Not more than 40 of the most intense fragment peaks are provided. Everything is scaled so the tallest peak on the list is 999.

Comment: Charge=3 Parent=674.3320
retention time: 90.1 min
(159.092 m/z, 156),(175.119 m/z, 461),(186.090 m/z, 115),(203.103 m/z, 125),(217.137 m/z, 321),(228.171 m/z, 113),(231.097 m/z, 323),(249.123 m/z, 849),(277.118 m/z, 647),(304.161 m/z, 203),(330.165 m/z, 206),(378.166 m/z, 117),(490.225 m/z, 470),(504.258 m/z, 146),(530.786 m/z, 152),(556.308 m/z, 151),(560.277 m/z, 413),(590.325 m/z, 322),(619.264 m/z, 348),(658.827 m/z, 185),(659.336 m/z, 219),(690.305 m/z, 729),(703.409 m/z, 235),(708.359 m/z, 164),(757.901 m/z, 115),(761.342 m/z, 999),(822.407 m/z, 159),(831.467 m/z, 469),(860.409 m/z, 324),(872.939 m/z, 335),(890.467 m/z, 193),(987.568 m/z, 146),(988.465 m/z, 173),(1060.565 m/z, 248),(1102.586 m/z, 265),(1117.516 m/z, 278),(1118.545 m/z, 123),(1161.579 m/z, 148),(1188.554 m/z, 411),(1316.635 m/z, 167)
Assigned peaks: 175.119 y(1), 203.103 internal ET-CO, 228.171 internal VK, 231.097 internal ET, 249.123 a(2), 277.118 b(2), 304.161 y(2), 330.165 internal TEV, 378.166 b(3), 490.225 y(4), 619.264 y(5), 658.827 y(12)++, 690.305 y(6), 708.359 y(13)++, 757.901 y(14)++, 761.342 y(7), 822.407 y(15)++, 860.409 y(8), 872.939 y(16)++, 988.465 y(9), 1117.516 y(10), 1161.579 b(10), 1188.554 y(11), 1316.635 y(12)
Call: FETEVVKAEQVAAEGEER (almost certain)
Modified residues: none | Elemental formula: C86H137N23O33 | Precursor mass error: -0.4 ppm | Bond coverage: 15 of 17 | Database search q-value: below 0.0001

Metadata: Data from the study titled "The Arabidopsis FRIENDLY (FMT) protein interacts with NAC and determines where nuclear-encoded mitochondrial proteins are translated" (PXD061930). In terms of species, the sample is from Arabidopsis thaliana. Sample details: material: seedlings; time: 8 days growth, 6 h biotin labelling; medium: liquid medium; extract: streptavidin-purified biotinylated proteins, on-bead trypsin digest. Cleavage enzyme: trypsin. Which instrument? Q Exactive Plus.